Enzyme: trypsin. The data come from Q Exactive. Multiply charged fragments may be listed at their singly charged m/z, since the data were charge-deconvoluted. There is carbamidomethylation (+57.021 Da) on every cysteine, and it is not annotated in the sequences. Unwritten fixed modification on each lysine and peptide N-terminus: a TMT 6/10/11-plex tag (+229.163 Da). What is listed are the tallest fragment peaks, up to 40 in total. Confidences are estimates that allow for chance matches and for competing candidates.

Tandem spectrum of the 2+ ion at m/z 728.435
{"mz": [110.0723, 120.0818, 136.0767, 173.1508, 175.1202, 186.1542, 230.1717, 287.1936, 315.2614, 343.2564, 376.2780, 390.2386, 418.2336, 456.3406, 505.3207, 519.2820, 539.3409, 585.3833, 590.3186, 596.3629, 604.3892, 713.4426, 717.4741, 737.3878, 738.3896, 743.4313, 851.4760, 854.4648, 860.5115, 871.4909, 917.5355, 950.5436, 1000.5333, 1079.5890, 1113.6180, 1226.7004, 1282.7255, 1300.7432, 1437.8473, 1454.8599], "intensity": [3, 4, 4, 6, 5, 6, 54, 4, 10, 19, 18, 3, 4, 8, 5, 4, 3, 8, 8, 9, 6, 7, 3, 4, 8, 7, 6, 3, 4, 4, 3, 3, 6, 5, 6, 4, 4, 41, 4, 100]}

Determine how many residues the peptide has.
8 residues long.

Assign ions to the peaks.
120.0818 is imm F | 136.0767 is imm Y | 230.1717 is cleaved tag | 315.2614 is a1 | 343.2564 is b1 | 376.2780 is y1 | 456.3406 is b2 | 539.3409 is y2 | 585.3833 is b3 | 596.3629 is y3 | 713.4426 is b4 | 743.4313 is y4 | 854.4648 is y5-NH3 | 860.5115 is b5 | 871.4909 is y5 | 917.5355 is b6 | 1000.5333 is y6 | 1113.6180 is y7

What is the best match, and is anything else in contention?
LIEQFGYK (confident, 99%)

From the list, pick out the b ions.
b1, b2, b3, b4, b5 and b6.

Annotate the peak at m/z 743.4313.
At m/z 743.4313 the ion is y4, which denotes the last 4 residues (FGYK), charge 1+.

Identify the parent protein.
Large ribosomal subunit protein uL5 (rplE, Q0K631), residues 17 to 24.